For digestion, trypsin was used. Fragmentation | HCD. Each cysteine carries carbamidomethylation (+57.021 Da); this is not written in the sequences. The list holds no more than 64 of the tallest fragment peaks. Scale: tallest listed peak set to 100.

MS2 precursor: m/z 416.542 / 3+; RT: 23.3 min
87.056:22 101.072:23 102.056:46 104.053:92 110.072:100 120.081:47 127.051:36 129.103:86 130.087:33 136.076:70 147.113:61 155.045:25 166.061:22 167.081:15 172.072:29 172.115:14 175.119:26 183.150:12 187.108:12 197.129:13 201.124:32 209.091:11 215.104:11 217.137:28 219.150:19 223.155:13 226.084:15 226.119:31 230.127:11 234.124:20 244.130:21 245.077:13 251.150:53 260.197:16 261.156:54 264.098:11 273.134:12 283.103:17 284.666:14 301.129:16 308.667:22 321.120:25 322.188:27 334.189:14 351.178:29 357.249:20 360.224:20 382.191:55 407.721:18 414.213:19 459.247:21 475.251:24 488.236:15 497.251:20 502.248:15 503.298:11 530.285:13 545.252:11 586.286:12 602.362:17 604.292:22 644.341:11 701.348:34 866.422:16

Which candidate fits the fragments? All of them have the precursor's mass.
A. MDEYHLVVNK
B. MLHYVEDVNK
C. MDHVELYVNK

B, MLHYVEDVNK. Matched b and y ions: 3 for A, 10 for B and 3 for C.

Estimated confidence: almost certain, 99%
Annotated peaks:
* 87.056 = immonium N
* 102.056 = immonium E
* 104.053 = immonium M
* 110.072 = immonium H
* 129.103 = y1-H2O
* 130.087 = y1-NH3
* 136.076 = immonium Y
* 147.113 = y1
* 217.137 = a2
* 244.130 = y2-NH3
* 261.156 = y2
* 273.134 = b4^2
* 360.224 = y3
* 382.191 = b3
* 414.213 = int. LHY
* 475.251 = y4
* 502.248 = y8^2
* 545.252 = b4
* 586.286 = y5-H2O
* 604.292 = y5
* 866.422 = y7